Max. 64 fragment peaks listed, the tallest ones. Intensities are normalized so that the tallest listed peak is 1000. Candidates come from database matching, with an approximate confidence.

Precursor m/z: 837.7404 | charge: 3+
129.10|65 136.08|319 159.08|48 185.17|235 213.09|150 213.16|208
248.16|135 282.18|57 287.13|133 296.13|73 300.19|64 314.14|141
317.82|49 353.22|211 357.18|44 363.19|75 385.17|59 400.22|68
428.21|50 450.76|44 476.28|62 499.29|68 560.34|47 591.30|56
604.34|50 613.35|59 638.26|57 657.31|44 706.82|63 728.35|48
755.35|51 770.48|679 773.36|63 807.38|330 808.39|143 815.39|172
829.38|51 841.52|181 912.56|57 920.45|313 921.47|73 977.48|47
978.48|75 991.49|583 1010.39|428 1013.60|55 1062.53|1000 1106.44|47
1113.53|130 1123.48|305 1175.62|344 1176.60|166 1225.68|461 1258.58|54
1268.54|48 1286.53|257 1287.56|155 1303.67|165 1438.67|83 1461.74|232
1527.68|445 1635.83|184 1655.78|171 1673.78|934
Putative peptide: KSDC[Carbamidomethyl]FQEDLYPDTAAPLAALSAK
Certainty: 0.90
Calculated monoisotopic mass: 2510.1999 Da | Explained intensity: 32% | From protein: Coronin (LOC113500573, A0A7E5WAJ6) | Protein positions: 397-419 | Organism: Trichoplusia ni
Labelled peaks: y1-H2O 129.10, imm. Y 136.08, int. APL 282.18, b3-NH3 314.14, int. AAPL 353.22, int. PDTA 385.17, y6 560.34, y13-H2O++ 604.34, y13++ 613.35, b5 638.26, y8 770.48, y9 841.52, y10 912.56, b8 1010.39, y11 1013.60, b9-NH3 1106.44, b9 1123.48, y13 1225.68, b10-H2O 1268.54, b10 1286.53

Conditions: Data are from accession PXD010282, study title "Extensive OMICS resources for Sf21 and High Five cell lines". Organisms in this study: Spodoptera frugiperda and Trichoplusia ni. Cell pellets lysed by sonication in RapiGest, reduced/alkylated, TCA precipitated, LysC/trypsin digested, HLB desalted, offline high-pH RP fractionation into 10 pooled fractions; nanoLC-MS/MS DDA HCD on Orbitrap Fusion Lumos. Recorded for this sample: strain: High Five; material: cells; extract: tryptic peptides, high pH reversed-phase prefractionated; method: MaxQuant Andromeda peak list, HCD FTMS. The sample was digested using trypsin. These are deconvoluted peaks, so an ion of higher charge, the precursor included, can appear at its 1+ m/z.